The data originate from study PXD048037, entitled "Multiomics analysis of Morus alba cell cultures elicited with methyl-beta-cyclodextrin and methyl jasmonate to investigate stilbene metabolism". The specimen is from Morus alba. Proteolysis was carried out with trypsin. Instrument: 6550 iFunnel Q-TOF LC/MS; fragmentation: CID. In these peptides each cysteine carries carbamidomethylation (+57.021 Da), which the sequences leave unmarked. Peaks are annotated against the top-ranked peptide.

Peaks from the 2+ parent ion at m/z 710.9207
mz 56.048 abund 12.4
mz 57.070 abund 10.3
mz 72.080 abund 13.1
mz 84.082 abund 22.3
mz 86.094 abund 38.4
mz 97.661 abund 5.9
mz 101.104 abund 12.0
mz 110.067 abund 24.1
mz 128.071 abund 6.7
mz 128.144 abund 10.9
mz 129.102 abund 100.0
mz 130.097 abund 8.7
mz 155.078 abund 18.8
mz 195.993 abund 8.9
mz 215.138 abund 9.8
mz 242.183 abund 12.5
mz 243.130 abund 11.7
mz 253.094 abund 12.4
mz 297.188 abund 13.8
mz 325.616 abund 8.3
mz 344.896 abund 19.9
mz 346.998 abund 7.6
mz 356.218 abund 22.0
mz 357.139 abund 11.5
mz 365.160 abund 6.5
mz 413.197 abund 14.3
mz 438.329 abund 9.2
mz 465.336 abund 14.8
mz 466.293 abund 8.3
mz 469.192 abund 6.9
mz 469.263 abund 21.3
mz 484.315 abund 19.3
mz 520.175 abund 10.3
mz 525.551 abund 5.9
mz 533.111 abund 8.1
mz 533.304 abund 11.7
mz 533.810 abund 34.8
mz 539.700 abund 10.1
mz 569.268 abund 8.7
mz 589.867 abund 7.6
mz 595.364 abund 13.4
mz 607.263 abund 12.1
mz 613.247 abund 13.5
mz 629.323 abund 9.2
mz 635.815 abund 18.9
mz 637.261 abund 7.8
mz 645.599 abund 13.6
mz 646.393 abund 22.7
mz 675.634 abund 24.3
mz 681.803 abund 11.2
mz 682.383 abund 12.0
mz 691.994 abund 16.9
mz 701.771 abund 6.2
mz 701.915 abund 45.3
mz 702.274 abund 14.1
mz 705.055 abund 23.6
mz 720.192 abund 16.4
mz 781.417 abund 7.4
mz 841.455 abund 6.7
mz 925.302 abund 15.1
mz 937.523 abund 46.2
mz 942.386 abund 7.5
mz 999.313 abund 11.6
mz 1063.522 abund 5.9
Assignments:
m/z 595.364: y5
m/z 937.523: y9
m/z 469.263: y9++
m/z 533.304: y10++
m/z 646.393: y12++
m/z 243.130: b2
m/z 356.218: b3
m/z 484.315: b4
m/z 466.293: b4-H2O
m/z 215.138: a2
m/z 701.915: p-H2O++
m/z 72.080: imm. V
m/z 84.082: imm. K-NH3
m/z 86.094: imm. L/I
Putative IDs:
- ELLKPSASVALHR | good
Modified residues: none | Elemental formula: C63H109N19O18 | Precursor mass error: +5.0 ppm | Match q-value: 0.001 | Protein match: 26S protease regulatory subunit 6B-like protein (L484_018812, W9R6T4)